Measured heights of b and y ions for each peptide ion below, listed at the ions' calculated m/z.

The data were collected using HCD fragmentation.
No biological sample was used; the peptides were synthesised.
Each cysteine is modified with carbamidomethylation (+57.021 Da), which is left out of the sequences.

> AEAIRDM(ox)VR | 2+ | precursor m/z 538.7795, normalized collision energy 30
<peaks>
	175.119/55% = y1
	201.087/38% = b2
	272.124/30% = b3
	274.187/10% = y2
	402.189/4% = b7²⁺
	421.223/43% = y3
	438.740/100% = y7²⁺
	503.261/11% = y8²⁺
	536.250/22% = y4
	541.309/11% = b5
	656.336/78% = b6
	803.372/6% = b7
	902.440/12% = b8
</peaks>

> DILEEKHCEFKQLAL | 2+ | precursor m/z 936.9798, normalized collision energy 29
<peaks>
	132.102/4% = y1
	203.139/6% = y2
	229.118/35% = b2
	342.202/25% = b3
	444.282/8% = y4
	471.245/12% = b4
	572.377/7% = y5
	600.288/6% = b5
	715.343/20% = b11²⁺
	779.372/59% = b12²⁺
	822.924/11% = y13²⁺
	835.914/65% = b13²⁺
	871.433/100% = b14²⁺
	879.466/12% = y14²⁺
	1025.472/7% = b8
	1145.577/8% = y9
	1154.515/10% = b9
	1301.583/19% = b10
</peaks>

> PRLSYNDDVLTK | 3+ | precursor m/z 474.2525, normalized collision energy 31
<peaks>
	147.113/31% = y1
	181.126/1% = y3²⁺
	184.126/2% = b3²⁺
	227.642/10% = b4²⁺
	230.660/1% = y4²⁺
	248.160/66% = y2
	254.161/29% = b2
	309.174/3% = b5²⁺
	361.245/60% = y3
	366.195/12% = b6²⁺
	367.245/8% = b3
	423.709/11% = b7²⁺
	454.277/100% = b4
	460.313/35% = y4
	481.222/11% = b8²⁺
	530.757/1% = b9²⁺
	575.340/30% = y5
	617.341/56% = b5
	662.349/3% = y11²⁺
	690.367/41% = y6
	731.383/13% = b6
	804.410/22% = y7
	846.410/6% = b7
	961.437/18% = b8
	967.473/1% = y8
	1060.506/3% = b9
</peaks>

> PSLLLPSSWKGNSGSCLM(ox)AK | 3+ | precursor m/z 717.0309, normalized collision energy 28
<peaks>
	147.113/3% = y1
	185.092/15% = b2
	218.150/3% = y2
	298.176/26% = b3
	365.185/2% = y3
	411.260/35% = b4
	478.269/1% = y4
	524.344/18% = b5
	584.776/3% = y11²⁺
	621.397/1% = b6
	638.300/1% = y5
	677.816/2% = y12²⁺
	721.332/3% = y13²⁺
	725.332/1% = y6
	764.848/4% = y14²⁺
	813.374/100% = y15²⁺
	869.386/2% = y8
	869.916/25% = y16²⁺
	926.458/12% = y17²⁺
	983.000/10% = y18²⁺
	1026.516/10% = y19²⁺
	1040.450/10% = y10
	1168.545/2% = y11
	1625.741/1% = y15
</peaks>

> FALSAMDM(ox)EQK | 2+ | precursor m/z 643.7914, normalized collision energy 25
<peaks>
	147.113/8% = y1
	219.113/78% = b2
	275.171/4% = y2
	332.197/19% = b3
	404.214/2% = y3
	419.229/10% = b4
	434.681/4% = y7²⁺
	478.197/4% = y8²⁺
	490.266/6% = b5
	534.739/37% = y9²⁺
	551.249/7% = y4
	570.257/3% = y10²⁺
	621.307/3% = b6
	666.276/24% = y5
	736.333/1% = b7
	797.317/42% = y6
	868.354/50% = y7
	883.369/1% = b8
	955.386/100% = y8
	1012.411/1% = b9
	1068.470/46% = y9
	1139.507/8% = y10
</peaks>